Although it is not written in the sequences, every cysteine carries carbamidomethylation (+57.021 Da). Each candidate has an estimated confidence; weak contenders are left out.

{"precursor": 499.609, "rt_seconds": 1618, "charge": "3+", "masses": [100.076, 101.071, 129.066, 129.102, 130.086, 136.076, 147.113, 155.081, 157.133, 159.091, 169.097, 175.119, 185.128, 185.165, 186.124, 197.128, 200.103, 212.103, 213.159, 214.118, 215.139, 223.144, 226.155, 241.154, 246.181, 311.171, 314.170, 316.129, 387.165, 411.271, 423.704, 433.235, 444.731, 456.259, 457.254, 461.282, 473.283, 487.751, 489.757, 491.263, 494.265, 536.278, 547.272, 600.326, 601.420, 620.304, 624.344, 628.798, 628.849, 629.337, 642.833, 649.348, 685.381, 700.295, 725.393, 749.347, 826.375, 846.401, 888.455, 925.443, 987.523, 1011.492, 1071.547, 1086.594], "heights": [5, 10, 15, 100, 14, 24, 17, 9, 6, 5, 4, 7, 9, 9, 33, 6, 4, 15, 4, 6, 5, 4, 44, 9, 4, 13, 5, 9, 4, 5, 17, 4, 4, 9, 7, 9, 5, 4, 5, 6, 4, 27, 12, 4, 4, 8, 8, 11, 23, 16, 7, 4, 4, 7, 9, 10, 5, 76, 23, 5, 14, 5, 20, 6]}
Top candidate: [Formyl]-VLGKPKPEEMNVK (confidence 80%) / other (confidence 20%)
Peak assignments:
* 147.113 = y1
* 246.181 = y2
* 491.263 = y4
* 620.304 = y5
* 749.347 = y6
* 846.401 = y7
* 423.704 = y7^2+
* 487.751 = y8^2+
* 1071.547 = y9
* 536.278 = y9^2+
* 600.326 = y10^2+
* 685.381 = y12^2+
* 457.254 = y12^3+
* 241.154 = b2
* 129.102 = y1-H2O
* 130.086 = y1-NH3
* 223.144 = b2-H2O
* 100.076 = a1
* 213.159 = a2
* 411.271 = internal GKPK
* 700.295 = internal PEEMNV

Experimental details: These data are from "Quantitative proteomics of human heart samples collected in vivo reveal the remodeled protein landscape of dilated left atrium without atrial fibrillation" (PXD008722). The specimen is from Homo sapiens. Sample details: material: right atrium biopsy; clinical group: mitral valve regurgitation; fraction: 10. The peptides result from digestion with trypsin. Acquisition: HCD on Q Exactive.